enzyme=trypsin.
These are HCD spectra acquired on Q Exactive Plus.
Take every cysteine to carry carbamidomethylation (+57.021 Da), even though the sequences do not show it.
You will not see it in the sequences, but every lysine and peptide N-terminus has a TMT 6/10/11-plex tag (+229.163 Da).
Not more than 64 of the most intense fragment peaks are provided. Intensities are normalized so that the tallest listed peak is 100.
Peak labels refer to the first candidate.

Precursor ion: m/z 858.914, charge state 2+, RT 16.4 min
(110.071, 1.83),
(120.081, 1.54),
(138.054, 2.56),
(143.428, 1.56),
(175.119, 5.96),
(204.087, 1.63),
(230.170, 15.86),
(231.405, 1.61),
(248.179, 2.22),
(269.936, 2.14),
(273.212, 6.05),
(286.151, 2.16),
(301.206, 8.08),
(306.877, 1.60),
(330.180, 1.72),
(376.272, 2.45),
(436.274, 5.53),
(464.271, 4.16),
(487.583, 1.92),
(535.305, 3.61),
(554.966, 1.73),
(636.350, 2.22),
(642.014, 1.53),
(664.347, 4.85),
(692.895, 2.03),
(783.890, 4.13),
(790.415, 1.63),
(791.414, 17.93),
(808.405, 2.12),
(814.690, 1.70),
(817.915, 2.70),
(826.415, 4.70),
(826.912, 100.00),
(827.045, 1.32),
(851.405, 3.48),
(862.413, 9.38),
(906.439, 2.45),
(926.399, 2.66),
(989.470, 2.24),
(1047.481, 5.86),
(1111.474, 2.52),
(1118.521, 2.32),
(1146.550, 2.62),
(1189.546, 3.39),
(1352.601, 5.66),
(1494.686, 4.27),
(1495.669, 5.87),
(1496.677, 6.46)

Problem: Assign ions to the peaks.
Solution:
mz,ion
175.12,y1 +R
791.41,y7
906.44,y8 +D
301.21,b1 +A
464.27,b2 +Y
535.31,b3 +A
664.35,b4 +E
926.40,b6 +M(+15.99)D
1111.47,b8 +GQ
989.47,y9-CH4SO
1118.52,y10-CH4SO
1189.55,y11-CH4SO
862.41,b6-CH4SO
1146.55,b9-CH4SO
273.21,a1
436.27,a2
636.35,a4
826.91,prec-CH4SO^2+
120.08,immonium F
230.17,intact tag

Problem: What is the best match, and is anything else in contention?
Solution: {"AYAEM(+15.99)DGQVFQGR": 0.99}

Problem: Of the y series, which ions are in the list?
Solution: y1, y7 and y8.

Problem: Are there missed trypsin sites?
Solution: There are none.

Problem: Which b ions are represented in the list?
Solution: b1, b2, b3, b4, b6 and b8.

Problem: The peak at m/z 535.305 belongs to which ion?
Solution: That peak, m/z 535.305, is b3: the first 3 residues (AYA), charge 1+.